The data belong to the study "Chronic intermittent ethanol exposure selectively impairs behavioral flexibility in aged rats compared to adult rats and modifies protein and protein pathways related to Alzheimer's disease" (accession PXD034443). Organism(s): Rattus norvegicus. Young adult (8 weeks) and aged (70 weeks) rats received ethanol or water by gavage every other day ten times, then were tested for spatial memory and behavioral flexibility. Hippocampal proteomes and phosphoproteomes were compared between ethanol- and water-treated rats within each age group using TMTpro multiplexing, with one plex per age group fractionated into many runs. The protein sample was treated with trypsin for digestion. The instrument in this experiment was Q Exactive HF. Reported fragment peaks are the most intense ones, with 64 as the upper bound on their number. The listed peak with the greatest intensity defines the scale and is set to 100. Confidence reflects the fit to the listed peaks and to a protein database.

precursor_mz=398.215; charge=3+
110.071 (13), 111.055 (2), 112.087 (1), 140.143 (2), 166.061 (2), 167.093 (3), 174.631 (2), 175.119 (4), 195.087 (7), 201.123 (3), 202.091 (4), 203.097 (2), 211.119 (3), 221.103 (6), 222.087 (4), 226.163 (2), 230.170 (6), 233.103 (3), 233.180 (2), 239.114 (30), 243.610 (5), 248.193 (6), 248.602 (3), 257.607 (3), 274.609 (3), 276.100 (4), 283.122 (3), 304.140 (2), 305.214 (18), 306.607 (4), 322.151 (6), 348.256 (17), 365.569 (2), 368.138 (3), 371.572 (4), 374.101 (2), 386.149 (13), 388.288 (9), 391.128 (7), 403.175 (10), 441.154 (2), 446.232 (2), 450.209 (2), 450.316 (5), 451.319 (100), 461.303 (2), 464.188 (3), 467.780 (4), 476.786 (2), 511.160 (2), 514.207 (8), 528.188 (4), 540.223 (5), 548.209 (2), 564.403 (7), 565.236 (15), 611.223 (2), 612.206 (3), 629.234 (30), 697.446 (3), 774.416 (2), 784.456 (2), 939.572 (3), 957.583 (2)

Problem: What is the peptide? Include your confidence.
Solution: THM(+15.99)QDLK(+304.21)
Est. probability: 98%

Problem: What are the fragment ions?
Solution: immonium H = 110.071 | b2-18^2 = 111.055 | a2 = 211.119 | b2-18 = 221.103 | y1^2 = 226.163 | b2 = 239.114 | b4-18^2 = 248.602 | b4^2 = 257.607 | M(+15.99)Q internal = 276.100 | cleaved tag = 305.214 | b5-17^2 = 306.607 | b3-64 = 322.151 | b3-18 = 368.138 | b3 = 386.149 | M(+15.99)QD internal = 391.128 | b4-64 = 450.209 | y1 = 451.319 | b4 = 514.207 | HM(+15.99)QD internal = 528.188 | y2 = 564.403 | b5-64 = 565.236 | b5-18 = 611.223 | b5-17 = 612.206 | b5 = 629.234